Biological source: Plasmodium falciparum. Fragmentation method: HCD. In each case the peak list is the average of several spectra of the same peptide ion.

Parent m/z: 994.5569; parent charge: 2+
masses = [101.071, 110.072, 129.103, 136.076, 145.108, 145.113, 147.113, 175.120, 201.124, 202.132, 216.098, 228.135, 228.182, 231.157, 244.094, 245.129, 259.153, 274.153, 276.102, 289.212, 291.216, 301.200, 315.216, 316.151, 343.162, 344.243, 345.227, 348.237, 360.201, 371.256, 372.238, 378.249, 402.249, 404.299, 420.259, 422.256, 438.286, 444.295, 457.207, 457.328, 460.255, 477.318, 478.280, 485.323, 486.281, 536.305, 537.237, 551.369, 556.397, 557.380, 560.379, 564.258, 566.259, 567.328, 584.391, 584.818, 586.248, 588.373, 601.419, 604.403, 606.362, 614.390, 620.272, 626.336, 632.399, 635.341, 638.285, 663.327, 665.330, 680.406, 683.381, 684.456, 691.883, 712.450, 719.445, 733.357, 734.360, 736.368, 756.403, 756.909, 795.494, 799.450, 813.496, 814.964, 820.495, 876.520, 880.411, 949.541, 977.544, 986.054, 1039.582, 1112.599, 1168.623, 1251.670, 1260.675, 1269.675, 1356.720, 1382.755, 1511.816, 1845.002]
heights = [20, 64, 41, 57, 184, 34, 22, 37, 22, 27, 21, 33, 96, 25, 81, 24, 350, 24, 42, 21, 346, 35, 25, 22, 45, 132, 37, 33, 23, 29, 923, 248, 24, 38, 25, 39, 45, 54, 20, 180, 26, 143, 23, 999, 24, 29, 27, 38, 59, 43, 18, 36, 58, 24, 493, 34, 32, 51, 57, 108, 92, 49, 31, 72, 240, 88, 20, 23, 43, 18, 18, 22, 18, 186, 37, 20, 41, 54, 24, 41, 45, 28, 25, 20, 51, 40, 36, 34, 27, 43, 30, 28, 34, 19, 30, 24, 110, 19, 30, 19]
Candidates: {"(+144.10)-NTK(+144.10)PFYETIEVSK(+144.10)": "very high, 99%"}
Theoretical neutral mass: 1987.0992 Da
Intensity explained: 35%
Bond coverage: 11 of 12
Marked peaks: Imm-Y 136.076 | whole tag 145.108 | a1 231.157 | b1 259.153 | y1 291.216 | int(EVS) 316.151 | b2 360.201 | y2 378.249 | y3 477.318 | int(PFYE) 537.237 | b7++ 584.818 | a3 604.403 | y4 606.362 | b3-H2O 614.390 | b8-H2O++ 626.336 | b3 632.399 | b8++ 635.341 | int(PFYET) 638.285 | b9++ 691.883 | y5 719.445 | b10++ 756.403 | b10++ 13C 756.909 | y11++ 814.964 | y6 820.495 | b5 876.520 | y7 949.541 | parent-NH3++ 986.054 | b6 1039.582 | y8 1112.599 | b7 1168.623 | b8-H2O 1251.670 | b8 1269.675 | y10 1356.720 | b9 1382.755 | b10 1511.816